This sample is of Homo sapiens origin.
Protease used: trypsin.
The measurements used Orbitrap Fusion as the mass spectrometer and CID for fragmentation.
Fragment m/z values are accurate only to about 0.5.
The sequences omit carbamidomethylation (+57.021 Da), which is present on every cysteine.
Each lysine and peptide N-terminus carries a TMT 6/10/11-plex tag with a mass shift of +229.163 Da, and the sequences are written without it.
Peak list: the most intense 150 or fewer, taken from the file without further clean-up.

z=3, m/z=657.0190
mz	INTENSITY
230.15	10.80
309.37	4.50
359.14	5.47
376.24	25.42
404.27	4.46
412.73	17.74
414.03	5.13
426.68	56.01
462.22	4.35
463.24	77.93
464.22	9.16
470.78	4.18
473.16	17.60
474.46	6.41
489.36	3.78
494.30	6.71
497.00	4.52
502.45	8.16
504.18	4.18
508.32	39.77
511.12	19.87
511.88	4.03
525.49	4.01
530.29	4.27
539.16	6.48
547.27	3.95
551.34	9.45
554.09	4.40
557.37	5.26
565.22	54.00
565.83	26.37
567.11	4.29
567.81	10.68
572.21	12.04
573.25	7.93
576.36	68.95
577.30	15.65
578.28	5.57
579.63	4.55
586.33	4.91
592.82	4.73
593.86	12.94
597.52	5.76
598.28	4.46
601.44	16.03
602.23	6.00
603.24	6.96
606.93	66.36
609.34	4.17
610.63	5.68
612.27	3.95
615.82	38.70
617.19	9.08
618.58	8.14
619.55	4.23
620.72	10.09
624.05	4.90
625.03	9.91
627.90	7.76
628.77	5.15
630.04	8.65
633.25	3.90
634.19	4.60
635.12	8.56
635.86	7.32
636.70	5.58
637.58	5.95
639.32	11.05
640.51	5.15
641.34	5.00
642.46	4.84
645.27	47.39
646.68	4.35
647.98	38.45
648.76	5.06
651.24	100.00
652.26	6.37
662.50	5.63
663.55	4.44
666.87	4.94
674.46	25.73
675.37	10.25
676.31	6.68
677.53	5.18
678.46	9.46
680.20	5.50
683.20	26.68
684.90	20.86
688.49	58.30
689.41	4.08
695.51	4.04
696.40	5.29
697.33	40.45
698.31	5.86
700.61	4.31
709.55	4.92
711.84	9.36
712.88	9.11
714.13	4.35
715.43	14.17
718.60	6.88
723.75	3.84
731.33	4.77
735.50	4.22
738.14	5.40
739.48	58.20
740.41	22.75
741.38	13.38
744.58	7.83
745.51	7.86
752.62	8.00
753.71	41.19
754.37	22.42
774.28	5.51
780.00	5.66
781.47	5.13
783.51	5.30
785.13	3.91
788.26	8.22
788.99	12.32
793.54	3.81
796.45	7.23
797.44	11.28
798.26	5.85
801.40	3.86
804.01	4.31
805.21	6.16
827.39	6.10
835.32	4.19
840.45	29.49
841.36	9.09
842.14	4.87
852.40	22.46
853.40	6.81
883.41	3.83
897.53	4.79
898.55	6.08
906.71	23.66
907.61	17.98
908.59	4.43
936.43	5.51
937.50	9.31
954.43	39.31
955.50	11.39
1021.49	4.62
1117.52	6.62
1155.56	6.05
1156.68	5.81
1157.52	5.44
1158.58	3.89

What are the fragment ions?
376.24 is y(1)+; 426.68 is b(5)++; 463.24 is y(2)+; 464.22 is y(2)+ isotope; 508.32 is b(6)++; 565.22 is b(7)++; 576.36 is y(3)+; 577.30 is y(3)+ isotope; 601.44 is b(3)+; 606.93 is b(8)-H2O++; 615.82 is b(8)++; 651.24 is precursor-H2O+++; 684.90 is y(9)++; 688.49 is b(9)-H2O++; 697.33 is b(9)++ or b(4)-H2O+; 715.43 is b(4)+; 739.48 is y(4)+; 740.41 is y(4)+ isotope; 753.71 is b(10)++; 797.44 is b(11)++; 840.45 is y(5)+; 841.36 is y(5)+ isotope; 852.40 is b(5)+; 853.40 is b(5)+ isotope; 937.50 is y(6)-NH3+; 954.43 is y(6)+; 955.50 is y(6)+ isotope; 1117.52 is y(7)+

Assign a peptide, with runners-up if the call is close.
LEENHYNTYISK
Confidence: firm, 99%

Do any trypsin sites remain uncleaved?
Zero.

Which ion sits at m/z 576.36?
The ion at m/z 576.36 is y(3)+, corresponding to the last 3 residues (ISK), charge 1+.